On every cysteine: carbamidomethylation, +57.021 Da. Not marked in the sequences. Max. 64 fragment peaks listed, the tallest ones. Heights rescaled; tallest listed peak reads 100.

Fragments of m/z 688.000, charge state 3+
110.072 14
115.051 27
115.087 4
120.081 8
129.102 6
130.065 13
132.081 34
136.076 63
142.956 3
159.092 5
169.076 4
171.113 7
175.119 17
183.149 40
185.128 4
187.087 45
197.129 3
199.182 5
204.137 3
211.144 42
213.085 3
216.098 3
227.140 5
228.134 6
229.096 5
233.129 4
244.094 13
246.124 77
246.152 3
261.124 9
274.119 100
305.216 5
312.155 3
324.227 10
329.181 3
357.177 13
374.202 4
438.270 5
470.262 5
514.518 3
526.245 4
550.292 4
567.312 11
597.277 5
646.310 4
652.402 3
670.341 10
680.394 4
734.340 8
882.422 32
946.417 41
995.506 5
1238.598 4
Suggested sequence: SWYPLLNEIPDHAGFM(+15.99)R, highly likely
PTMs: oxidation on M16
Elemental formula: C95H136N24O26S
Calculated monoisotopic mass: 2060.9778 Da
Matched intensity: 74%
Precursor neutral mass: 2060.978 Da
Peak annotations: y1 175.119; y4 526.245; y5 597.277; y6 734.340; y8 946.417; b2 274.119; y6-CH4SO 670.341; y8-CH4SO 882.422; y9-CH4SO 995.506; y11-CH4SO 1238.598; a2 246.124; int(PL-CO) 183.149; int(PL) 211.144; int(PD) 213.085; int(NE-CO) 216.098; int(LN) 228.134; int(YP-CO) 233.129; int(NE) 244.094; int(YP) 261.124; int(PLL) 324.227; int(LNE) 357.177; int(PLLN) 438.270; int(LLNE) 470.262; int(PLLNE) 567.312; int(PLLNEI) 680.394; imm(H) 110.072; imm(F) 120.081; imm(Y) 136.076; imm(W) 159.092

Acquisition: Sample source (organism): Cupriavidus necator H16. Recorded for this sample: strain: Re2058/pCB113 (derived from H16); material: promoter pull-down eluate from crude protein extract; medium: mineral salts medium with canola oil and urea; treatment: promoter DNA pull-down. Proteins were proteolysed with trypsin. The mass spectrometer was Q Exactive HF. Fragments with a clear isotope pattern were recalculated as singly charged ions.